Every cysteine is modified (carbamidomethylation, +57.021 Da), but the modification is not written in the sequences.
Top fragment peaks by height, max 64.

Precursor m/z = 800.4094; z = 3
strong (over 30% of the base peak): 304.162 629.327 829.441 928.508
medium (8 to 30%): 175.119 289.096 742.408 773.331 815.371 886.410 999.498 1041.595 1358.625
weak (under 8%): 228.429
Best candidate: AGLETDDIALCQAIVSIPIDER
Match confidence: 0.90
Could also be: none in contention
Modified residues: only the fixed ones | Elemental formula: C102H171N27O37S | Monoisotopic mass: 2398.2050 Da | Intensity explained: 97% | Bond coverage: 10 of 21 | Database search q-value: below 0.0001 | Neutral mass: 2398.206 Da | Order not fixed by the main ion series: A1-I8, C11-A13, P18-D20
Peak annotations: 629.327 is y5 | 928.508 is y8 | 304.162 is y2 | 829.441 is y7 | 289.096 is internal CQ | 886.410 is b9 | 1041.595 is y9 | 175.119 is y1 | 742.408 is y6 | 815.371 is b8 | 999.498 is b10 | 1358.625 is b13

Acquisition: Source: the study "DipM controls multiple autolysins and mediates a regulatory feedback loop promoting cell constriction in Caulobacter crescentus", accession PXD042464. Material from Caulobacter vibrioides was analysed. Sample details: strain: NA1000 derivative; material: cells; extract: anti-FLAG co-immunoprecipitation after formaldehyde crosslinking. Peptides were produced with trypsin as the protease. Note that the data were acquired on Q Exactive Plus with HCD fragmentation.